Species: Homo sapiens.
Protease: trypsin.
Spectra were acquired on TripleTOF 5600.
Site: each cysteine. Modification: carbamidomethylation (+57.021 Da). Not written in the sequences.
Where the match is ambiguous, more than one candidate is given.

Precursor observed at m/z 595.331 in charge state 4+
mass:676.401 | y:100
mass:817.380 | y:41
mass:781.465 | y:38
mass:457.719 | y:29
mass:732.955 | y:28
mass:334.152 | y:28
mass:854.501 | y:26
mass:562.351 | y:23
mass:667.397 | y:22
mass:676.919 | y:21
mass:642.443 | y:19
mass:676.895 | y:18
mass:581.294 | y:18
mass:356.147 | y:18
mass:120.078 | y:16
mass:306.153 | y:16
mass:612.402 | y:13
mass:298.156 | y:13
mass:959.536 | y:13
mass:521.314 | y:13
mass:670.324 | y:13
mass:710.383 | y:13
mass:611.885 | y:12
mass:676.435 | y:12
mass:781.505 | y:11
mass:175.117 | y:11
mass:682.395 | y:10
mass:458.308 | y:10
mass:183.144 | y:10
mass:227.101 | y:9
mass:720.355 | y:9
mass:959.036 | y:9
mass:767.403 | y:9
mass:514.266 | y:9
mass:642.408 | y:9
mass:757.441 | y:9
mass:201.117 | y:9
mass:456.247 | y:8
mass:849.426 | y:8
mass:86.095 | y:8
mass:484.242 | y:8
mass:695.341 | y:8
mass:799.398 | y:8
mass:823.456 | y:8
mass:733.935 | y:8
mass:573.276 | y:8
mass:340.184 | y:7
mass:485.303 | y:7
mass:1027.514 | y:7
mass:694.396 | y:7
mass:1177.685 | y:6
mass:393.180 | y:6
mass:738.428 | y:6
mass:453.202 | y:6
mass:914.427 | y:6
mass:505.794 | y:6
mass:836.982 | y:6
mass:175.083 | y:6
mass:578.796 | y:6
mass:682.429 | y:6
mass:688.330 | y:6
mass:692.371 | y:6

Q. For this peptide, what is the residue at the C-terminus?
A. Arginine, i.e. R.

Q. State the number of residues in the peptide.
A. 20 residues long.

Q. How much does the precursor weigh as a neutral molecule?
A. 2377.295 Da, found by subtracting 1.00728 from the m/z and multiplying the difference by 4.

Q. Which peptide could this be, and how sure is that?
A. FWKPEEPIEVIRPDIAALVR 99%

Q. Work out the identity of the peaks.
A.
- 86.095: immonium L/I
- 120.078: immonium F
- 175.117: y1
- 227.101: internal PE
- 306.153: a2
- 334.152: b2
- 340.184: internal EPI
- 457.719: b7++
- 458.308: y4
- 514.266: b8++
- 521.314: y14+++
- 562.351: y10++
- 578.796: b9++
- 611.885: y11++
- 667.397: y12-H2O++
- 670.324: b5-H2O
- 676.401: y12++
- 682.395: y18+++
- 688.330: b5
- 732.955: y13++
- 757.441: y7
- 781.465: y14++
- 817.380: b6
- 836.982: y15-H2O++
- 854.501: y8
- 914.427: b7
- 959.036: y17++
- 959.536: y17++ iso1
- 1027.514: b8